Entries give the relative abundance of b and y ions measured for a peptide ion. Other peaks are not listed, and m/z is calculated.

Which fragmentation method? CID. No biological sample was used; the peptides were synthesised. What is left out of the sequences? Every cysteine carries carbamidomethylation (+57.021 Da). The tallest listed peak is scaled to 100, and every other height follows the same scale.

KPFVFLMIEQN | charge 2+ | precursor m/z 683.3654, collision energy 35
226.155	6	b(2)
261.119	9	y(2)
373.223	9	b(3)
390.162	15	y(3)
472.292	30	b(4)
488.788	3	b(8)^2
503.246	18	y(4)
553.309	15	b(9)^2
617.339	67	b(10)^2
619.360	24	b(5)
634.286	33	y(5)
732.444	36	b(6)
747.371	12	y(6)
863.485	48	b(7)
894.439	18	y(7)
976.569	100	b(8)
1105.611	55	b(9)
1233.670	21	b(10)

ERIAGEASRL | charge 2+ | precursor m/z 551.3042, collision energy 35
286.151	8	b(2)
364.190	4	b(7)^2
375.235	3	y(3)
399.235	2	b(3)
407.706	3	b(8)^2
408.732	2	y(8)^2
446.272	23	y(4)
470.272	2	b(4)
485.757	49	b(9)^2
486.783	100	y(9)^2
527.294	6	b(5)
575.315	2	y(5)
632.336	10	y(6)
656.336	19	b(6)
703.373	18	y(7)
727.373	5	b(7)
814.405	6	b(8)
816.457	19	y(8)

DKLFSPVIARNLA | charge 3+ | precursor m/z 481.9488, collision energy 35
203.139	8	y(2)
244.129	2	b(2)
272.664	3	y(5)^2
317.182	2	y(3)
329.206	66	y(6)^2
344.687	40	b(6)^2
357.213	1	b(3)
394.221	50	b(7)^2
427.266	14	y(8)^2
450.763	52	b(8)^2
470.782	13	y(9)^2
473.283	28	y(4)
486.282	2	b(9)^2
504.282	9	b(4)
544.320	50	y(5)
564.332	10	b(10)^2
591.314	12	b(5)
600.859	1	y(11)^2
621.354	32	b(11)^2
657.404	64	y(6)
677.896	100	b(12)^2
688.366	8	b(6)
756.473	3	y(7)
787.435	42	b(7)
900.519	2	b(8)

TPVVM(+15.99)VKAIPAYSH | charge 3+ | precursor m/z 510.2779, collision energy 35
156.077	3	y(1)
199.108	5	b(2)
243.109	3	y(2)
287.635	35	y(5)^2
298.176	3	b(3)
379.695	2	y(7)^2
386.225	2	b(7)^2
397.245	3	b(4)
406.172	4	y(3)
421.744	11	b(8)^2
443.743	2	y(8)^2
477.209	100	y(4)
478.286	34	b(9)^2
493.277	1	y(9)^2
526.812	1	b(10)^2
544.280	2	b(5)
566.795	9	y(10)^2
574.262	76	y(5)
616.329	24	y(11)^2
643.348	7	b(6)
665.863	44	y(12)^2
687.346	7	y(6)
714.389	23	y(13)^2
758.383	6	y(7)
771.443	4	b(7)
842.480	10	b(8)
955.565	9	b(9)

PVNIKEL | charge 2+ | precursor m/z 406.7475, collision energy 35
132.102	3	y(1)
197.128	33	b(2)
261.145	4	y(2)
276.679	2	b(5)^2
308.687	1	y(5)^2
311.171	14	b(3)
341.200	17	b(6)^2
389.239	20	y(3)
424.255	16	b(4)
502.324	10	y(4)
552.350	10	b(5)
616.366	100	y(5)
681.393	7	b(6)
715.435	13	y(6)

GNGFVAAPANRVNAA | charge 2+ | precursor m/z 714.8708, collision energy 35
275.135	2	y(3)
358.196	2	y(7)^2
376.162	2	b(4)
475.230	4	b(5)
527.294	2	y(11)^2
528.273	5	b(11)^2
530.305	5	y(5)
546.267	5	b(6)
577.807	2	b(12)^2
617.304	16	b(7)
629.339	2	y(13)^2
634.828	8	b(13)^2
644.347	4	y(6)
670.347	17	b(14)^2
686.360	1	y(14)^2
785.394	1	b(9)
812.437	100	y(8)
883.474	35	y(9)
899.437	1	b(10)
954.512	38	y(10)
1053.580	12	y(11)
1055.538	2	b(11)
1154.607	7	b(12)

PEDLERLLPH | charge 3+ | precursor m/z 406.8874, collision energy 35
156.077	19	y(1)
227.103	13	b(2)
253.130	28	y(2)
318.203	18	y(5)^2
342.130	47	b(3)
366.214	5	y(3)
370.682	11	b(6)^2
382.724	6	y(6)^2
427.224	16	b(7)^2
439.266	25	y(7)^2
455.214	3	b(4)
479.298	4	y(4)
483.766	31	b(8)^2
496.780	75	y(8)^2
532.293	35	b(9)^2
561.301	100	y(9)^2
584.256	5	b(5)
740.357	18	b(6)
853.441	4	b(7)
966.525	8	b(8)

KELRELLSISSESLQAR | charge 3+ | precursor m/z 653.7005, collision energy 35
246.156	9	y(2)
258.145	1	b(2)
287.669	3	y(5)^2
371.229	2	b(3)
374.215	17	y(3)
385.232	5	b(6)^2
395.706	1	y(7)^2
439.222	4	y(8)^2
441.774	23	b(7)^2
485.290	33	b(8)^2
487.299	21	y(4)
495.764	3	y(9)^2
527.330	2	b(4)
539.280	2	y(10)^2
541.832	58	b(9)^2
574.331	59	y(5)
585.348	39	b(10)^2
595.822	4	y(11)^2
628.864	19	b(11)^2
693.385	22	b(12)^2
703.373	35	y(6)
716.886	1	y(13)^2
736.901	24	b(13)^2
769.457	5	b(6)
790.405	65	y(7)
793.443	14	b(14)^2
794.936	4	y(14)^2
851.478	17	y(15)^2
857.473	22	b(15)^2
877.437	100	y(8)
882.541	16	b(7)
892.991	11	b(16)^2
916.000	49	y(16)^2
969.573	12	b(8)
990.521	9	y(9)
1077.553	13	y(10)
1082.657	13	b(9)
1169.689	2	b(10)
1190.638	2	y(11)

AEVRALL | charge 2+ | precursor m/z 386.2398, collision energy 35
132.102	26	y(1)
201.087	46	b(2)
245.186	4	y(2)
300.155	6	b(3)
316.223	2	y(3)
320.692	37	b(6)^2
350.721	3	y(6)^2
456.257	7	b(4)
472.324	19	y(4)
527.294	7	b(5)
571.393	100	y(5)
640.378	90	b(6)
700.435	2	y(6)